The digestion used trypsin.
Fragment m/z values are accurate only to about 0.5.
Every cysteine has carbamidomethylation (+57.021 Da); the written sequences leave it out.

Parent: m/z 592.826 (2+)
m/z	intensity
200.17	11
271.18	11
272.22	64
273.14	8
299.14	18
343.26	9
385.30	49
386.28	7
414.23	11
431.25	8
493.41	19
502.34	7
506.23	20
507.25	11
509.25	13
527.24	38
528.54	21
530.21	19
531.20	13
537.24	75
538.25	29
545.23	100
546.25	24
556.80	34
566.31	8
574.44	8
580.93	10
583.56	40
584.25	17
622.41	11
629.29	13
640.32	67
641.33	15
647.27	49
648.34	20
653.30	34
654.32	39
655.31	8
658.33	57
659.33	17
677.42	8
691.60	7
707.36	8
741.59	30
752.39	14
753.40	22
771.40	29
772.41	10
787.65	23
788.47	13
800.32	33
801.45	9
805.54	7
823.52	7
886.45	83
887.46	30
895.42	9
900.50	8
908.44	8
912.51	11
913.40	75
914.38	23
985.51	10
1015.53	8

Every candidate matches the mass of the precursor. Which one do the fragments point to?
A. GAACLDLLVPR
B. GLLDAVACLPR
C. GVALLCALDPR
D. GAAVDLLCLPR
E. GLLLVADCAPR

Choose D, GAAVDLLCLPR. For the b and y ions, the match counts are 7 for A, 6 for B, 2 for C, 16 for D and 4 for E.

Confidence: firm
Peak assignments: b3 = 200.17, a4 = 271.18, y2 = 272.22, b4 = 299.14, y3 = 385.30, b5 = 414.23, y8(2+) = 493.41, b6-H2O = 509.25, b6 or y4-H2O = 527.24, y4 = 545.23, y4 13C = 546.25, prec-H2O(2+) = 583.56, b7 = 640.32, y5 = 658.33, y5 13C = 659.33, y6 = 771.40, y6 13C = 772.41, b8 = 800.32, b8 13C = 801.45, y7 = 886.45, y7 13C = 887.46, b9-H2O = 895.42, b9 = 913.40, b9 13C = 914.38, y8 = 985.51